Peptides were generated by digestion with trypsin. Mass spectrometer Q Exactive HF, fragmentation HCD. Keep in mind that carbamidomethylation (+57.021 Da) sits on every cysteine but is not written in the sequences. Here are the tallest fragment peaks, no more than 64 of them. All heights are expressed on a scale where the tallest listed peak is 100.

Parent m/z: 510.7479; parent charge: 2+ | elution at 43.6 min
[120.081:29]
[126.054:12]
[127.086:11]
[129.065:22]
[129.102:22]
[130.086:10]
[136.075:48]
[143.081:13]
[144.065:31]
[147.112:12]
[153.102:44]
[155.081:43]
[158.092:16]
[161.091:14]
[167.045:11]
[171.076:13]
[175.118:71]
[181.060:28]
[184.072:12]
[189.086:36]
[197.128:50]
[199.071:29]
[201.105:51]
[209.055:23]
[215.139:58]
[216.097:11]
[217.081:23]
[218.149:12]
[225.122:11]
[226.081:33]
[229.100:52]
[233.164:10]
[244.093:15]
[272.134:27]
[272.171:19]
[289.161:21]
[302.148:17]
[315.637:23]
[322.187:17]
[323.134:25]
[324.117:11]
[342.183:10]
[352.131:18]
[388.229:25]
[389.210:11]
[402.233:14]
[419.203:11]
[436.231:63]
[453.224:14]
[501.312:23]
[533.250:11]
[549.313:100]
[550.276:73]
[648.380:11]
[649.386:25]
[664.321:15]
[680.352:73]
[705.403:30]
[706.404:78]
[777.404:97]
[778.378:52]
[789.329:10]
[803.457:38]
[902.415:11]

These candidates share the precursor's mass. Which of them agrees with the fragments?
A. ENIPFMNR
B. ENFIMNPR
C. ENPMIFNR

(C)

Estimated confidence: 0.99
What each peak is: immonium F 120.081, y_1-NH3 158.092, y_1 175.118, a_2 216.097, b_2-H2O 226.081, b_2 244.093, y_2-NH3 272.134, y_2 289.161, b_3-H2O 323.134, b_3-NH3 324.117, PMI internal 342.183, y_6^2+ 389.210, y_3-NH3 419.203, y_3 436.231, y_4 549.313, y_5 680.352, y_6 777.404